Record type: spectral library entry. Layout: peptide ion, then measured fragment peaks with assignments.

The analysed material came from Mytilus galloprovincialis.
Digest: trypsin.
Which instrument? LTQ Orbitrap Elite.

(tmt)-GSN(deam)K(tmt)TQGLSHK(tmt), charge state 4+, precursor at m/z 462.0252
101.070	3	Imm-Q
110.071	29	Imm-H
143.118	2	?
157.125	3	?
174.133	2	?
197.103	3	?
225.098	4	?
230.170	47	cleaved tag
251.247	13	?
253.242	26	?
255.248	74	?
255.261	48	?
259.262	35	?
259.274	38	?
273.212	2	?
301.207	5	?
311.239	4	?
330.271	5	?
374.224	4	b2
376.276	54	y1
400.275	5	?
409.760	3	?
429.794	2	?
430.268	3	?
443.282	4	?
445.788	100	?
489.251	15	b3
491.302	2	?
506.277	4	?
513.334	37	y2
522.315	7	?
544.310	2	?
544.824	2	?
566.321	2	?
582.356	6	y3-H2O
600.366	34	y3
621.384	5	?
625.424	4	?
666.877	2	b9^2
713.450	2	y4
765.459	4	?
766.469	35	?
770.468	3	y5
846.508	31	b4
874.542	2	?
919.560	17	a5
921.585	63	?
929.547	9	b5-H2O
947.556	24	b5
948.506	3	?
964.583	8	?
975.506	4	?
977.506	2	?
1031.591	3	?
1047.618	17	a6
1060.591	3	?
1075.614	29	b6
1104.641	13	a7
1114.611	3	?
1132.635	50	b7
1217.724	19	a8
1245.719	9	b8
1304.756	4	?
1314.736	3	b9-H2O
Probability: 99%

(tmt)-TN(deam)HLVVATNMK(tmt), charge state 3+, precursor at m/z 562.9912
110.071	17	Imm-H
136.076	9	?
159.092	4	?
171.113	1	int(VA)
171.149	2	?
173.092	1	int(AT)
173.150	2	?
185.165	1	?
188.160	2	?
216.098	1	int(TN)
229.167	1	?
230.170	32	cleaved tag
248.181	2	?
249.160	5	?
253.241	22	?
253.254	21	?
255.248	32	?
257.255	19	?
257.267	29	?
259.262	30	?
259.275	25	?
277.155	2	?
287.192	1	?
301.243	1	?
303.223	3	a1
329.239	1	?
330.270	2	?
331.218	5	b1
348.244	1	?
349.228	1	?
351.312	2	?
374.261	2	?
376.276	20	y1
398.231	3	b5^2
435.285	2	?
446.245	36	b2
463.309	2	?
490.318	7	?
507.316	10	y2
550.309	2	?
555.308	25	a3
565.293	4	b3-H2O
583.303	100	b3
604.332	2	y3-NH3
621.359	7	y3
632.329	1	?
658.335	3	?
667.391	2	?
668.394	5	a4
676.397	5	?
696.388	19	b4
722.407	7	y4
729.372	3	?
747.434	2	?
767.460	1	a5
793.443	10	y5
795.451	2	b5
796.444	2	?
848.482	2	?
892.514	3	y6
966.538	2	?
968.538	3	?
970.559	3	?
1123.672	8	?
Probability: 99%